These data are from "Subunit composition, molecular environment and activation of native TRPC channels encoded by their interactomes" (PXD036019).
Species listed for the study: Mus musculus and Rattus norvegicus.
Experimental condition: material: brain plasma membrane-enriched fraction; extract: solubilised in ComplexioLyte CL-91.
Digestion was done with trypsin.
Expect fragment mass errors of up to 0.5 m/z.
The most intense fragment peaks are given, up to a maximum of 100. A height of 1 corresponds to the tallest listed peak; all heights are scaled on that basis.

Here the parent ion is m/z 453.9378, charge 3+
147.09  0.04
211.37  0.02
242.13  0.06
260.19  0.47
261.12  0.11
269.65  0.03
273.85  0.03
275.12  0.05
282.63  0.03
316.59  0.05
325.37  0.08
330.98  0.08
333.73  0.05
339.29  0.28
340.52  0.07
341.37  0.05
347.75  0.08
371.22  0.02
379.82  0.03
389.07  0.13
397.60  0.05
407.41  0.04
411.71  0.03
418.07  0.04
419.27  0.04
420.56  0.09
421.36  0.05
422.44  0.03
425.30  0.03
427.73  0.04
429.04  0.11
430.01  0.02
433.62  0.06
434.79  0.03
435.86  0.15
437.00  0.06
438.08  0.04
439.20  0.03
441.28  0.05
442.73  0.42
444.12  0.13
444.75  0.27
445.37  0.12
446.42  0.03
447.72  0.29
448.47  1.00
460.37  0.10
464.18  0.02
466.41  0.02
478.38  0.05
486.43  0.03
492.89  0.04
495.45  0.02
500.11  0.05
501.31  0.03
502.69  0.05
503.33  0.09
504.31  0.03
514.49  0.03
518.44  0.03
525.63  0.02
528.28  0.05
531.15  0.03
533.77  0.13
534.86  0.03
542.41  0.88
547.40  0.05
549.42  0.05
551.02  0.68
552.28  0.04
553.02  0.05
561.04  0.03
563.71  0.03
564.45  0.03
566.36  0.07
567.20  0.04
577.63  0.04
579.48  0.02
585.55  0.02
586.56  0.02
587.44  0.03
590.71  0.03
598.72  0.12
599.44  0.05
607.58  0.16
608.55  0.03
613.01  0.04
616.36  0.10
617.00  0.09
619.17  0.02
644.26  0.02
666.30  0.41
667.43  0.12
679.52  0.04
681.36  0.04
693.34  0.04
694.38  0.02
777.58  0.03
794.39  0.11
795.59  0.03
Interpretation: KKVPLQYNELK (firm, 99%)
Modifications: none | Theoretical neutral mass: 1358.7922 Da | Error: -0.5 ppm | Intensity explained: 25% | Bond coverage: 6 of 10 | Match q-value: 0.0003
Peaks accounted for: 551.02 = b9++ | 260.19 = y2 | 666.30 = y5 | 607.58 = b10++ or y10-H2O++ | 667.43 = y5 iso1 | 445.37 = y7-H2O++ | 794.39 = y6 | 616.36 = y10++ | 503.33 = y4 | 566.36 = b5 | 147.09 = y1 | 504.31 = y4 iso1